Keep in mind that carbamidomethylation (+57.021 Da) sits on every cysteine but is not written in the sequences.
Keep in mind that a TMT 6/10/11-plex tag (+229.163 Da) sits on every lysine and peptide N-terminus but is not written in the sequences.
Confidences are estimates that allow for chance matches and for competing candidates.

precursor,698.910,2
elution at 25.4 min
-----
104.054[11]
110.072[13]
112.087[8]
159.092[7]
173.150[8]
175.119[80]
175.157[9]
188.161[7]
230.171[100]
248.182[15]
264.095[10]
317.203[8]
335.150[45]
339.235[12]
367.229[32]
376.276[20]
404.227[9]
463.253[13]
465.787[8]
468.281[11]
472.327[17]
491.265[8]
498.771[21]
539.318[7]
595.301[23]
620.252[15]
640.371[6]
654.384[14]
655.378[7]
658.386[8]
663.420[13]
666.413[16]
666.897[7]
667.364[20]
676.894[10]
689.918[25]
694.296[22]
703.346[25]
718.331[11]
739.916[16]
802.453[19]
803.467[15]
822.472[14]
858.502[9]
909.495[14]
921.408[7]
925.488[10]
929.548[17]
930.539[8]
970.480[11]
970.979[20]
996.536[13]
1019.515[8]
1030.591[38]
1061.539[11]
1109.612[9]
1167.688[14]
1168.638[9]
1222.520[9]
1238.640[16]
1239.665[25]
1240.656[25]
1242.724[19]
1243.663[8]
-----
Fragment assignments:
ion	m/z
y1	175.12
y4	472.33
y6	658.39
y8	858.50
y9	929.55
y10	1030.59
b1	367.23
b2	468.28
b3	539.32
b4	640.37
b7	925.49
b7++	463.25
b8	996.54
b8++	498.77
b9	1109.61
a1	339.24
imm(H)	110.07
imm(R-NH3)	112.09
cleaved tag	230.17
Top candidate: HTATVGEALLR (very high, 99%)
PTMs: only the fixed ones
Calculated mass: 1395.8037 Da
Explained intensity: 40%
Bonds covered: 9 of 10
Organism: Rattus norvegicus
Observed mass: 1395.805 Da
Order taken from the database: G6-E7

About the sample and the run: Sample from Rattus norvegicus. Experimental condition: material: adenohypophysis; multiplexed conditions: negative control and GnRH (gonadorelin) treated. Enzyme: trypsin. For these measurements the instrument was Q Exactive HF and fragmentation was done by HCD.